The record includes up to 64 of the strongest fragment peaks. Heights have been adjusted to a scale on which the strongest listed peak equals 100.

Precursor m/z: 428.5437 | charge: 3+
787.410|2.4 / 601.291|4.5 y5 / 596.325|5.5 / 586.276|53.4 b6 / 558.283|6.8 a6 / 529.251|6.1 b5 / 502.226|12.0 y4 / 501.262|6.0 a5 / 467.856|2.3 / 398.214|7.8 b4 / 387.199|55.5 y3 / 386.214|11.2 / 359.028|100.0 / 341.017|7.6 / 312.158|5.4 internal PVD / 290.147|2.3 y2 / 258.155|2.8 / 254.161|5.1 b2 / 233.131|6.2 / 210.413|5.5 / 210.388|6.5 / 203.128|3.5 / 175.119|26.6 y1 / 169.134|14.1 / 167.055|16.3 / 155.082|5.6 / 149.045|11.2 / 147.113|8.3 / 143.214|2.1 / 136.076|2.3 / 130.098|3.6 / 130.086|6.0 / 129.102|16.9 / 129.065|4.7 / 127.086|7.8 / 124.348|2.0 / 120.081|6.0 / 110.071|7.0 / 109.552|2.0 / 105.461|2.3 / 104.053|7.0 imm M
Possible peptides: {"RPGSMGPVDPN[+0.9840]R": "99%"}
Modifications: deamidation on N11 | Molecular formula: C52H86N18O18S | Share of listed intensity explained: 42% | Cleavages seen: 9 of 11 | Source protein: Large ribosomal subunit protein uL3 (rplC, P42920) | Precursor neutral mass: 1282.609 Da

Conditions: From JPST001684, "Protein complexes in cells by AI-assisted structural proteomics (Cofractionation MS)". organism=Bacillus subtilis subsp. subtilis str. 168. Conditions of this sample: strain: 168. The peptides come from proteins digested with trypsin. Which instrument? Q Exactive.